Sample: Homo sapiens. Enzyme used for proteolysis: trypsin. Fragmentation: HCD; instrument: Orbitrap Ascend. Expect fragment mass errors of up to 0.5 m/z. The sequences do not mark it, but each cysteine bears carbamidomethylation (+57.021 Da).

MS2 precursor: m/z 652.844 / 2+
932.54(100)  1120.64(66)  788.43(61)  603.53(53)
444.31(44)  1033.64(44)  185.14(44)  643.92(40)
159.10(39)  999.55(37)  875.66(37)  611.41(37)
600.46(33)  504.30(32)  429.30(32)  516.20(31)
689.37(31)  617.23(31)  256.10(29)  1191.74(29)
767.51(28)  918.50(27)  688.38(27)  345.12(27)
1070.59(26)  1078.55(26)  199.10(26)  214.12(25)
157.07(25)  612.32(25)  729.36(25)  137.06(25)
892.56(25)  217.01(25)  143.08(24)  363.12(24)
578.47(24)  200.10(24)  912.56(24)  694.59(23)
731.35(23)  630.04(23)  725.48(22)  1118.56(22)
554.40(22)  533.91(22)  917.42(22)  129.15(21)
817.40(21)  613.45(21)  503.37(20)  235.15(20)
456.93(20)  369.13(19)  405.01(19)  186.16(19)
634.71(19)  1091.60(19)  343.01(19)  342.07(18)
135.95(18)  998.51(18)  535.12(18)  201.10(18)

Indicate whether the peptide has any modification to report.
Yes, it bears a heavy SILAC label on R13.

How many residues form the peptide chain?
13 residues long.

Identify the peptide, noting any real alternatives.
1) LASTGSGQSFLAR(+10) - 0.99

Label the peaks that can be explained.
mz,ion
157.07,a2
185.14,y1 or b2
256.10,y2
369.13,y3
516.20,y4
603.53,y5
643.92,precursor-H2O^2
731.35,y6
788.43,y7
875.66,y8
918.50,b10-H2O
932.54,y9
1033.64,y10
1120.64,y11
1191.74,y12